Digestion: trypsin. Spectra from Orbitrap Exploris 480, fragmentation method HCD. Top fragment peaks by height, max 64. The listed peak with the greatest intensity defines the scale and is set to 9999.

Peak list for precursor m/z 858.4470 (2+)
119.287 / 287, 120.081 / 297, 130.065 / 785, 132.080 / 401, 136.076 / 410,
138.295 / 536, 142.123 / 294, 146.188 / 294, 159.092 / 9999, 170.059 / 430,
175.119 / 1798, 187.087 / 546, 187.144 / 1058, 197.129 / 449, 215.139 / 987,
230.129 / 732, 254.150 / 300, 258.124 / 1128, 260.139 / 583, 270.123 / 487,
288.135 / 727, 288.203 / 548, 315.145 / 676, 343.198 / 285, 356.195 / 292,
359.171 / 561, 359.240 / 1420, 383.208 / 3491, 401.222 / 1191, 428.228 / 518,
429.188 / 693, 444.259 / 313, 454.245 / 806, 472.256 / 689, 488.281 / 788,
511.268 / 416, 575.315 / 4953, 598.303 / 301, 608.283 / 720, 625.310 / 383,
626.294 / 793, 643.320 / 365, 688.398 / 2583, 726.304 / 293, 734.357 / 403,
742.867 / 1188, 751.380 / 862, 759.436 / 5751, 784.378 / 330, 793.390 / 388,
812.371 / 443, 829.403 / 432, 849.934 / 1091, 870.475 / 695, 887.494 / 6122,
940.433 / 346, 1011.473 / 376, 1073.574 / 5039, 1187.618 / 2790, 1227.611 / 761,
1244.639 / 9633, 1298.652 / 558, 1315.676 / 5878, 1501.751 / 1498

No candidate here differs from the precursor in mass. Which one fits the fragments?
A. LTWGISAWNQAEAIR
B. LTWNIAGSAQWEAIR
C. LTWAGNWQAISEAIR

Option C, LTWAGNWQAISEAIR. Count of matched b and y ions: 9 for A, 9 for B and 19 for C.

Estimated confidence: confident
Fragment assignments: 159.092 = imm W | 175.119 = y1 | 187.144 = a2 | 197.129 = b2-H2O | 215.139 = b2 | 230.129 = int WA-CO | 258.124 = int WA | 260.139 = int TW-CO | 270.123 = int TW-H2O | 288.135 = int TW | 288.203 = y2 | 315.145 = int WQ | 359.171 = int TWA | 359.240 = y3 | 383.208 = b3-H2O | 401.222 = b3 | 429.188 = int NWQ | 444.259 = a4 | 454.245 = b4-H2O | 472.256 = b4 | 488.281 = y4 | 511.268 = b5-H2O | 575.315 = y5 | 625.310 = b6-H2O | 626.294 = b6-NH3 | 643.320 = b6 | 688.398 = y6 | 742.867 = y13-NH3^2 | 751.380 = y13^2 | 759.436 = y7 | 793.390 = y14-NH3^2 | 812.371 = b7-NH3 | 829.403 = b7 | 849.934 = prec-NH3^2 | 870.475 = y8-NH3 | 887.494 = y8 | 940.433 = b8-NH3 | 1011.473 = b9-NH3 | 1073.574 = y9 | 1187.618 = y10 | 1227.611 = y11-NH3 | 1244.639 = y11 | 1298.652 = y12-NH3 | 1315.676 = y12 | 1501.751 = y13